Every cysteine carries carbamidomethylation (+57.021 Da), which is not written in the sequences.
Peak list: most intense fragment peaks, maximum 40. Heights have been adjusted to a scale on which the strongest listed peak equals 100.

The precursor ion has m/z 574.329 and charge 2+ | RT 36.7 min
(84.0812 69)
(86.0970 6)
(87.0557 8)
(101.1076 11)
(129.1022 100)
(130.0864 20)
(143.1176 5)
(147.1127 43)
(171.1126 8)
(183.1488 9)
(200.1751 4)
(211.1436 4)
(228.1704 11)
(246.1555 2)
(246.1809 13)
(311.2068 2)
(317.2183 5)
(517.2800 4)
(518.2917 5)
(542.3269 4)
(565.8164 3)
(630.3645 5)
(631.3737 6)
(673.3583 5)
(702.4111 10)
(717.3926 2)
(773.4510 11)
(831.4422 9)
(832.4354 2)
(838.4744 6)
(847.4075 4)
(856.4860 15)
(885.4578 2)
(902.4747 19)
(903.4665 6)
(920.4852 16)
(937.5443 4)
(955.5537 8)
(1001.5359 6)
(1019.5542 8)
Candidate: KVM(ox)AALSNAVK
Estimated probability: 0.99
Modifications: oxidation on M3; Calculated monoisotopic mass: 1146.6431 Da; Share of listed intensity explained: 95%; Bonds covered: 10 of 10; Protein's organism: Taeniopygia guttata; Neutral mass: 1146.643 Da
Fragment assignments: 147.11 y1 | 246.18 y2 | 317.22 y3 | 518.29 y5 | 631.37 y6 | 702.41 y7 | 773.45 y8 | 920.49 y9 | 1019.55 y10 | 228.17 b2 | 517.28 b5 | 630.36 b6 | 717.39 b7 | 831.44 b8 | 902.47 b9 | 1001.54 b10 | 129.10 y1-H2O | 130.09 y1-NH3 | 856.49 y9-CH4SO | 903.47 y9-NH3 | 955.55 y10-CH4SO | 211.14 b2-NH3 | 311.21 b3-CH4SO | 838.47 b9-CH4SO | 937.54 b10-CH4SO | 101.11 a1 | 200.18 a2 | 542.33 p-CH4SO++ | 565.82 p-NH3++ | 143.12 internal-AV-CO | 171.11 internal-AV | 84.08 imm(K-NH3) | 86.10 imm(L/I) | 87.06 imm(N)

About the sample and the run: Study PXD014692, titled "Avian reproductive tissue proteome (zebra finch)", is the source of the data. The analysed material came from Taeniopygia guttata. Conditions of this sample: run type: fraction series; extract: RIPA buffer protein extract, SDS-PAGE in-gel tryptic digest. Peptides were produced with trypsin as the protease. The instrument in this experiment was Q Exactive; ions were fragmented by HCD.